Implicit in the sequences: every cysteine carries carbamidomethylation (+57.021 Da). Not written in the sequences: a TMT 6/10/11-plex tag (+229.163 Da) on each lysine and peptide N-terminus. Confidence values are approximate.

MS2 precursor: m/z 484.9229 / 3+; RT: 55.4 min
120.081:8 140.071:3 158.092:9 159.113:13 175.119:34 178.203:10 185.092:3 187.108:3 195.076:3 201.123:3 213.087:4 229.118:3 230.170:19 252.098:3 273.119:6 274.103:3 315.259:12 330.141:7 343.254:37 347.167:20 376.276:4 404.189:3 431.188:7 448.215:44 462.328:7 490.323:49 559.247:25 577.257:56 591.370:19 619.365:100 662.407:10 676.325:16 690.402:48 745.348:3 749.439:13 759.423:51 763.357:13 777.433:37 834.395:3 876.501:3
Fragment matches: 120.081 is Imm-F; 158.092 is y1-17; 159.113 is int. SV-28; 175.119 is y1; 187.108 is int. SV; 201.123 is int. VE-28; 229.118 is int. VE; 230.170 is whole tag; 273.119 is y2-17; 274.103 is int. TGD; 315.259 is a1; 330.141 is y3-17; 343.254 is b1; 347.167 is y3; 431.188 is y4-17; 448.215 is y4; 462.328 is a2; 490.323 is b2; 559.247 is y5-18; 577.257 is y5; 591.370 is a3; 619.365 is b3; 662.407 is a4; 676.325 is y6; 690.402 is b4; 745.348 is y7-18; 749.439 is a5; 759.423 is b5-18; 763.357 is y7; 777.433 is b5; 834.395 is y8; 876.501 is b6
Peptide candidates:
1. LFEASVETGDR: 0.99
Calculated mass: 1451.7459 Da
Error: +0.7 ppm
Intensity explained: 95%
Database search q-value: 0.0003
From protein: Cytosol aminopeptidase (Lap3, Q9CPY7)
Location: 418-428
Protein's organism: Mus musculus
Order taken from the database: G9-D10

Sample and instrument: organism=Mus musculus. Sample details: run type: fraction series; material: liver; genotype: Hlcs floxed; time: 24 h fasted; tmt mix: eGFP-injected control and iCre-injected Hlcs liver knockout; fraction: 14. The protease used was trypsin. Spectra were acquired by HCD fragmentation; the instrument was Orbitrap Fusion Lumos.